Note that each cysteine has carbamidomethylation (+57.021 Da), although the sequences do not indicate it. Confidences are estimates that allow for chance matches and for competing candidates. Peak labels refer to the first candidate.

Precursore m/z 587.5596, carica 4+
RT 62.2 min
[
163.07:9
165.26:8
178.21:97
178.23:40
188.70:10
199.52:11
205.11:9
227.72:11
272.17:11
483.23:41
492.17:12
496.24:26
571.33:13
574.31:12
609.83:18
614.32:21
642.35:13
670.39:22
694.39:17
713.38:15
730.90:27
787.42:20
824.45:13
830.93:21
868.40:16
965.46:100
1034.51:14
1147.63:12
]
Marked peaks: 965.46 y9, 483.23 y9++, 496.24 y4, 614.32 b6, 868.40 y8, 713.38 b7, 642.35 b11++
Sequence: GKEDALVTK(+114.04)NLVPGESVYGEK
Conf.: 0.90
Mods: a diglycine remnant of ubiquitin on K9; Calculated mass: 2346.2067 Da; Error: +1.1 ppm; Explained intensity: 36%; Bonds covered: 6 of 20; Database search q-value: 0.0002; From protein: rRNA 2'-O-methyltransferase fibrillarin (FBL, P22087); Species: Homo sapiens; Neutral mass: 2346.209 Da; Order taken from the database: G1-L6, T8-L11, G14-V17, Y18-K21

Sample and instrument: The sample originates from Homo sapiens. The sample: strain: HEK293T; material: cells; genotype: mysterin RING finger and RZ finger mutant (H4014N/H4509A) overexpression; extract: K-ε-GG ubiquitin remnant peptide enrichment. Digestion enzyme: trypsin. Fragment spectra were generated by HCD and measured on Orbitrap Fusion Lumos.